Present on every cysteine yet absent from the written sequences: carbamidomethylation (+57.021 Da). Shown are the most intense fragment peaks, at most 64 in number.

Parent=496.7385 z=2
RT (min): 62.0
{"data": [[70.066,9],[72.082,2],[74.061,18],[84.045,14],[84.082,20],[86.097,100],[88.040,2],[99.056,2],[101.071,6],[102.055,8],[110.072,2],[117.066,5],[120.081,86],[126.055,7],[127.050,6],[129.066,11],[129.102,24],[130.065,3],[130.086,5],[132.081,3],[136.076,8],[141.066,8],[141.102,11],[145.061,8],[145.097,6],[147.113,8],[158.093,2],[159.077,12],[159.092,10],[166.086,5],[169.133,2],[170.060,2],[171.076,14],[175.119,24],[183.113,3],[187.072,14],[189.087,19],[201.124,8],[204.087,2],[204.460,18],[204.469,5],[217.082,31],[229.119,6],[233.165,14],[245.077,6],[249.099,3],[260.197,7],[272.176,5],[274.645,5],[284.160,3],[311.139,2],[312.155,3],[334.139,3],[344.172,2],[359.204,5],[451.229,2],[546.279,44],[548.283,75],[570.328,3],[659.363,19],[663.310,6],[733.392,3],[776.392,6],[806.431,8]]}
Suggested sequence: TDLDPFER
Estimated probability: 98%
Modified residues: none
Formula: C43H65N11O16
Theoretical neutral mass: 991.4611 Da
Mass error: +1.4 ppm
Explained intensity: 54%
Bond coverage: 5 of 7
Measured neutral mass: 991.462 Da
Peptide ends: one end was not made by the enzyme
Annotated peaks: 175.12 [y1]; 451.23 [y3]; 548.28 [y4]; 274.65 [y4^2+]; 663.31 [y5]; 776.39 [y6]; 217.08 [b2]; 158.09 [y1-NH3]; 312.16 [b3-H2O]; 74.06 [a1]; 189.09 [a2]; 201.12 [internal-DL-CO]; 229.12 [internal-DL]; 70.07 [imm P]; 84.05 [imm E-H2O]; 86.10 [imm L/I]; 88.04 [imm D]; 102.06 [imm E]; 120.08 [imm F]

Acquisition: Digested with trypsin. The peptides were measured on Q Exactive.